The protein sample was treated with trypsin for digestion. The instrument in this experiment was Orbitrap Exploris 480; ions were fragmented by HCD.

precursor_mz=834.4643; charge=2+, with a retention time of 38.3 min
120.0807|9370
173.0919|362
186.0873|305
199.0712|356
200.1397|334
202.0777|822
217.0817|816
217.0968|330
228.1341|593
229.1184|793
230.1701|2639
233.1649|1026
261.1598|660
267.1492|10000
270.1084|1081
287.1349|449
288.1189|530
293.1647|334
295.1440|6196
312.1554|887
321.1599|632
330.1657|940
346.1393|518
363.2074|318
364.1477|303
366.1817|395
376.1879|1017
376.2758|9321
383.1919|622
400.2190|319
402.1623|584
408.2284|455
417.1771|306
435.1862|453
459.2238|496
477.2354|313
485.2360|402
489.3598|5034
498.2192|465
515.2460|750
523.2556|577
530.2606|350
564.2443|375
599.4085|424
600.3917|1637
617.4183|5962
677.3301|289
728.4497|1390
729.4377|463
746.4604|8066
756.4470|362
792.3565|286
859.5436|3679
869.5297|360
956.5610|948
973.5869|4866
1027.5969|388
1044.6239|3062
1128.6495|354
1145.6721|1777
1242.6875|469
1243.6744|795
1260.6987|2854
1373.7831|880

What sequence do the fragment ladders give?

The precursor appears at m/z 834.4643 with charge 2+; its neutral mass is 1666.914 Da.

Start at 19.018 (water plus a proton) and follow the y series from the C-terminus:
y1 376.2758: +357.2580 = K(+229.16)
y2 489.3598: +113.0840 = L/I
y3 617.4183: +128.0585 = Q
y4 746.4604: +129.0421 = E
y5 859.5436: +113.0832 = L/I
y6 973.5869: +114.0433 = N
y7 1044.6239: +71.0370 = A
y8 1145.6721: +101.0482 = T
y9 1260.6987: +115.0266 = D
y10 1373.7831: +113.0844 = L/I
MH+ minus the last y ion: 294.14 = tentatively F + F

b ions read from the N-terminal end; the starting point is a proton (1.007):
b2 295.1440: +294.1367 = tentatively F + F
b3 408.2284: +113.0844 = L/I
b4 523.2556: +115.0272 = D

Together the steps give [294.1367]LDTANLEQLK(tmt), with each open stretch written as its mass. L stands for leucine or isoleucine, which have the same mass.

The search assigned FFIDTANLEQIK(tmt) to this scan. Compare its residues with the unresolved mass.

294.1367 = FF (calculated 294.137)
Peptide mass: 1666.913 Da (calculated).

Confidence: almost certain, 99%
What each peak is:
immonium F 120.0807
TA internal 173.0919
AN internal 186.0873
DT-H2O internal 199.0712
NL-CO internal 200.1397
DT internal 217.0817
NL internal 228.1341
ID internal 229.1184
intact tag 230.1701
FI-CO internal 233.1649
FI internal 261.1598
a2 267.1492
DTA-H2O internal 270.1084
TAN internal 287.1349
DTA internal 288.1189
b2 295.1440
IDT-H2O internal 312.1554
IDT internal 330.1657
FID internal 376.1879
y1 376.2758
TANL internal 400.2190
DTAN internal 402.1623
b3 408.2284
FIDT internal 477.2354
NLEQ internal 485.2360
y2 489.3598
b4 523.2556
y3-H2O 599.4085
y3-NH3 600.3917
y3 617.4183
b6-H2O 677.3301
y4-H2O 728.4497
y4-NH3 729.4377
y4 746.4604
b7-NH3 792.3565
y5 859.5436
y6-NH3 956.5610
y6 973.5869
y7-NH3 1027.5969
y7 1044.6239
y8-NH3 1128.6495
y8 1145.6721
y9-H2O 1242.6875
y9-NH3 1243.6744
y9 1260.6987
y10 1373.7831